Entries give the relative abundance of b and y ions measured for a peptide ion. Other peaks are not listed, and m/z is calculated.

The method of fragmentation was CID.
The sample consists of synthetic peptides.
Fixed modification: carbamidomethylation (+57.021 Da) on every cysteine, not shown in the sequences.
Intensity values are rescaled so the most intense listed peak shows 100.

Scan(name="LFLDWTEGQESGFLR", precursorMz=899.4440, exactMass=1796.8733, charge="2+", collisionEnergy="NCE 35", msms={1123.538: (100, "y10"), 1022.490: (80, "y9"), 579.325: (56, "y5"), 893.448: (54, "y8"), 708.367: (52, "y6"), 1309.617: (51, "y11"), 1424.644: (41, "y12"), 769.368: (38, "y13++"), 675.350: (27, "b5"), 1090.520: (26, "b9"), 1219.563: (26, "b10"), 492.293: (24, "y4"), 776.398: (23, "b6"), 836.426: (23, "y7"), 1306.595: (16, "b11"), 1510.685: (16, "b13"), 489.271: (15, "b4"), 1537.728: (15, "y13"), 842.902: (14, "y14++"), 1623.769: (12, "b14"), 562.273: (10, "y10++"), 435.271: (9, "y3"), 288.203: (8, "y2"), 962.462: (8, "b8"), 655.312: (7, "y11++"), 1363.616: (7, "b12"), 261.160: (5, "b2"), 374.244: (5, "b3"), 905.440: (4, "b7"), 447.227: (2, "y8++"), 712.826: (2, "y12++"), 418.717: (1, "y7++")})

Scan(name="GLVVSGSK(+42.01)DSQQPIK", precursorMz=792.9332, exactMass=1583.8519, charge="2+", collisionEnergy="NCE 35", msms={1228.617: (100, "b12"), 1216.617: (75, "y11"), 357.250: (67, "y3"), 1129.585: (57, "y10"), 658.346: (49, "y12++"), 815.426: (42, "y7"), 1438.754: (39, "b14"), 1100.558: (31, "b11"), 485.308: (21, "y4"), 985.531: (20, "y8"), 1072.563: (20, "y9"), 770.441: (19, "b8"), 700.399: (18, "y6"), 707.880: (18, "y13++"), 885.468: (17, "b9"), 608.812: (15, "y11++"), 456.282: (13, "b5"), 270.181: (12, "b3"), 1315.685: (12, "y12"), 369.250: (11, "b4"), 600.335: (9, "b7"), 613.367: (7, "y5"), 972.500: (6, "b10"), 513.303: (5, "b6"), 260.197: (2, "y2"), 565.296: (1, "y10++"), 614.812: (1, "b12++"), 719.880: (1, "b14++")})

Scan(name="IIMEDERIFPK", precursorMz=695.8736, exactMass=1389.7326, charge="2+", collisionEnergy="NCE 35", msms={582.790: (100, "y9++"), 1147.582: (50, "b9"), 1164.572: (23, "y9"), 244.166: (14, "y2"), 639.332: (14, "y10++"), 660.419: (9, "y5"), 789.462: (9, "y6"), 887.429: (9, "b7"), 1000.513: (9, "b8"), 1033.531: (9, "y8"), 904.489: (5, "y7")})

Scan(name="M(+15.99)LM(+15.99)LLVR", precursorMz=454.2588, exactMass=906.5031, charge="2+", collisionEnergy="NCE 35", msms={647.391: (100, "y5"), 274.187: (56, "y2"), 500.355: (54, "y4"), 175.119: (37, "y1"), 733.399: (36, "b6"), 387.271: (31, "y3"), 261.127: (30, "b2"), 408.162: (29, "b3"), 634.330: (29, "b5"), 521.246: (12, "b4"), 760.475: (9, "y6"), 380.741: (6, "y6++"), 324.199: (5, "y5++")})

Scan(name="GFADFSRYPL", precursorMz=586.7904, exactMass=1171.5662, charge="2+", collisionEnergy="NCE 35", msms={944.426: (100, "b8"), 229.155: (49, "y2"), 521.243: (45, "b9++"), 635.351: (34, "y5"), 782.420: (33, "y6"), 781.363: (26, "b7"), 392.218: (25, "y3"), 897.446: (19, "y7"), 538.230: (18, "b5"), 484.745: (14, "y8++"), 968.484: (13, "y8"), 548.319: (10, "y4"), 391.161: (9, "b4"), 205.097: (7, "b2"), 276.134: (5, "b3"), 625.262: (5, "b6"), 472.717: (3, "b8++"), 558.280: (1, "y9++")})

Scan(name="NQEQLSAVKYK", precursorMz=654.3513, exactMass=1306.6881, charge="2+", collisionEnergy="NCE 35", msms={1065.594: (100, "y9"), 695.409: (74, "y6"), 936.551: (57, "y8"), 808.493: (52, "y7"), 438.271: (43, "y3"), 310.176: (38, "y2"), 613.294: (35, "b5"), 243.109: (32, "b2"), 597.330: (28, "y10++"), 870.432: (28, "b8"), 1161.590: (24, "b10"), 608.377: (23, "y5"), 537.340: (19, "y4"), 372.151: (18, "b3"), 500.210: (17, "b4"), 771.363: (15, "b7"), 533.301: (8, "y9++"), 700.326: (5, "b6"), 998.527: (5, "b9"), 499.767: (3, "b9++"), 581.299: (3, "b10++"), 404.750: (2, "y7++"), 468.779: (1, "y8++")})

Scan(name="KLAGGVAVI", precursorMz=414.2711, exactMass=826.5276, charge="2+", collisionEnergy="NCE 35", msms={696.440: (100, "b8"), 597.372: (68, "b7"), 348.724: (42, "b8++"), 231.170: (32, "y2"), 132.102: (18, "y1"), 526.335: (13, "b6"), 302.207: (7, "y3"), 313.223: (6, "b3"), 299.190: (5, "b7++"), 515.319: (5, "y6"), 586.356: (4, "y7"), 242.186: (3, "b2"), 370.245: (3, "b4"), 401.276: (3, "y4"), 427.266: (3, "b5"), 185.626: (2, "b4++")})

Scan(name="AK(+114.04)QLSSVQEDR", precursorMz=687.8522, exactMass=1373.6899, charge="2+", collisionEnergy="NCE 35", msms={820.380: (100, "y7"), 1061.522: (88, "y9"), 933.464: (62, "y8"), 733.348: (53, "y6"), 547.247: (42, "y4"), 555.325: (30, "b4"), 442.241: (29, "b3"), 314.182: (24, "b2"), 646.315: (22, "y5"), 642.357: (20, "b5"), 828.457: (19, "b7"), 419.188: (18, "y3"), 290.146: (12, "y2"), 956.516: (11, "b8"), 1085.559: (10, "b9"), 652.334: (9, "y10++"), 1200.585: (8, "b10"), 729.389: (7, "b6"), 467.235: (1, "y8++"), 531.265: (1, "y9++")})

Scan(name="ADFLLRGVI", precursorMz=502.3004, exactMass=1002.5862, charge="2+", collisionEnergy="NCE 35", msms={872.499: (100, "b8"), 436.753: (94, "b8++"), 557.377: (84, "y5"), 409.268: (66, "y7++"), 444.293: (57, "y4"), 716.409: (40, "b6"), 447.224: (36, "b4"), 560.308: (29, "b5"), 670.461: (29, "y6"), 334.140: (25, "b3"), 817.529: (25, "y7"), 773.430: (13, "b7"), 288.192: (12, "y3"), 187.071: (10, "b2"), 387.219: (9, "b7++"), 231.170: (8, "y2"), 466.782: (8, "y8++"), 358.708: (1, "b6++")})

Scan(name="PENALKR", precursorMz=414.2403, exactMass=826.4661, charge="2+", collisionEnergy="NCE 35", msms={601.378: (100, "y5"), 227.103: (32, "b2"), 175.119: (23, "y1"), 730.421: (22, "y6"), 487.335: (17, "y4"), 301.193: (12, "y5++"), 341.146: (12, "b3"), 365.714: (12, "y6++"), 303.214: (9, "y2"), 525.267: (8, "b5"), 653.362: (7, "b6"), 244.171: (2, "y4++")})